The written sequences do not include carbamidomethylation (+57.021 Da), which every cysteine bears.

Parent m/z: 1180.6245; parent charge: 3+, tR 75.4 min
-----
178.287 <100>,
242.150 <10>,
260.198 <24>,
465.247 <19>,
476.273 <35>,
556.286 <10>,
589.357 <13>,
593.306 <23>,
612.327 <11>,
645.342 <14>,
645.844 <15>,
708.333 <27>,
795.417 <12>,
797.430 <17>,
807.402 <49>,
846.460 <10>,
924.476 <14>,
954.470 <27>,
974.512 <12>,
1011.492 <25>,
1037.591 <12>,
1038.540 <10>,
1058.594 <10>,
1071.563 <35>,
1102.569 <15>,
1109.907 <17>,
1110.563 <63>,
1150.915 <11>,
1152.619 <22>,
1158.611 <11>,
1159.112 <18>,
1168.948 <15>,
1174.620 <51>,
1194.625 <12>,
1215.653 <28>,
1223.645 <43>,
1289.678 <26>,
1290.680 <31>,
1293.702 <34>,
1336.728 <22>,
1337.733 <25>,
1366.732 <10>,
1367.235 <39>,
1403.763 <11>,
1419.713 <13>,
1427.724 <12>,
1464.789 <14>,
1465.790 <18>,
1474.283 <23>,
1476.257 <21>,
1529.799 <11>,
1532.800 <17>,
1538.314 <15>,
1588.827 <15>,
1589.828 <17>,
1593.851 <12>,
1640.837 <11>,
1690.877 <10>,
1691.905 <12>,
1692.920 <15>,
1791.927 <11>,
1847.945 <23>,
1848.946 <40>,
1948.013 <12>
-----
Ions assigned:
ion	m/z
b10	1110.563
precursor-H2O^3+	1174.620
b7	807.402
b11	1223.645
y17 iso1	1848.946
y25^2+	1367.235
y29^3+	1071.563
y4	476.273
y24^2+	1293.702
y11 iso1	1290.680
y22^2+	1215.653
b8	954.470
b6	708.333
y11	1289.678
b9	1011.492
b12 iso1	1337.733
y2	260.198
y27^2+	1474.283
y17	1847.945
b5	593.306
y10	1152.619
b12	1336.728
b27^2+	1476.257
b4	465.247
y21^2+	1159.112
b13 iso1	1465.790
b28^2+	1532.800
y30^3+	1109.907
y14 iso1	1589.828
y14	1588.827
y28^2+	1538.314
y20^2+	1102.569
y11^2+ iso1	645.844
b13	1464.789
y17^2+	924.476
y11^2+	645.342
b26^2+	1419.713
y5	589.357
y9	1037.591
b22^2+	1194.625
b30^2+	1640.837
y28-NH3^2+	1529.799
b11^2+	612.327
LQ internal	242.150
y19^2+	1038.540
Peptide: VLDHQDVFGVLLQQ[Deamidated]VGTTGEIHDYTALISELK, tentative, 55%

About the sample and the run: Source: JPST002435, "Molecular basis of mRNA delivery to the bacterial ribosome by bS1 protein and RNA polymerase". In terms of species, the sample is from Escherichia coli. The sample: fraction: peptide SEC fraction 6. The protease used was trypsin. Spectra were recorded on Orbitrap Fusion Lumos using HCD fragmentation.